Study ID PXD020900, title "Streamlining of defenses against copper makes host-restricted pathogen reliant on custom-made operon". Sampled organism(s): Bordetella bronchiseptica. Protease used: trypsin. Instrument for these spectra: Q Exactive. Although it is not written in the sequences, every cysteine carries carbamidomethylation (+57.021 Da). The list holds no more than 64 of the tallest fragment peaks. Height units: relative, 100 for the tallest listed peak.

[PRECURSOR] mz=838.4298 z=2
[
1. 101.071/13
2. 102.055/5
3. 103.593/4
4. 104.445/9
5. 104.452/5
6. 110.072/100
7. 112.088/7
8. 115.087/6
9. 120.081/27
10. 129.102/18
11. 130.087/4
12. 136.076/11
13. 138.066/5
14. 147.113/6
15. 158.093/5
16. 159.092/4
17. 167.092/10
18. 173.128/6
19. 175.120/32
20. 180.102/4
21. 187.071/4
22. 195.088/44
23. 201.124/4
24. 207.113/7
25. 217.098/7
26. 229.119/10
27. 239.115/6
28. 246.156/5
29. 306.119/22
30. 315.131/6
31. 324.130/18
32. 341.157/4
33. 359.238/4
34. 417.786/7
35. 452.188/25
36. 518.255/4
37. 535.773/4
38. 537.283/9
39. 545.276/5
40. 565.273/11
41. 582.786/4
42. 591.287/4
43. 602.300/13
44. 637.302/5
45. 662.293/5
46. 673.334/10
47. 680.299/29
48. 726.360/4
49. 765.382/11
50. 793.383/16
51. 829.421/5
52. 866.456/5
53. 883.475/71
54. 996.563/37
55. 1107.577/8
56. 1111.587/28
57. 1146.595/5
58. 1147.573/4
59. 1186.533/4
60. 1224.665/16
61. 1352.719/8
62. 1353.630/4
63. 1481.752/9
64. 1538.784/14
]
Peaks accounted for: 175.120 [y1+ +R], 246.156 [y2+ +A], 545.276 [y5+ +NGQ], 602.300 [y6+ +G], 673.334 [y7+ +A], 883.475 [y9+ +PL], 996.563 [y10+ +L], 1111.587 [y11+ +D], 1224.665 [y12+ +L], 1352.719 [y13+ +Q], 1481.752 [y14+ +E], 1538.784 [y15+ +G], 195.088 [b2+ +HG], 324.130 [b3+ +E], 452.188 [b4+ +Q], 565.273 [b5+ +L], 680.299 [b6+ +D], 793.383 [b7+ +L], 158.093 [y1-NH3+], 866.456 [y9-NH3+], 306.119 [b3-H2O+], 662.293 [b6-H2O+], 167.092 [a2+], 829.421 [p-H2O++], 187.071 [int. GE], 201.124 [int. LD-CO], 229.119 [int. LD], 315.131 [int. GEQ], 101.071 [imm(Q)], 102.055 [imm(E)], 110.072 [imm(H)], 112.088 [imm(R-NH3)]
Suggested sequence: HGEQLDLPLAGNGQAR
P(correct): 0.99
Theoretical neutral mass: 1674.8438 Da; Error: +0.8 ppm; Explained intensity: 73%; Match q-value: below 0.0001; Protein match: Transferase hexapeptide repeat protein (L490_5012, A0ABR4RFW7); Location: 157-172; Protein's organism: Bordetella bronchiseptica; Observed mass: 1674.845 Da; Order not fixed by the main ion series: P8-L9, N12-Q14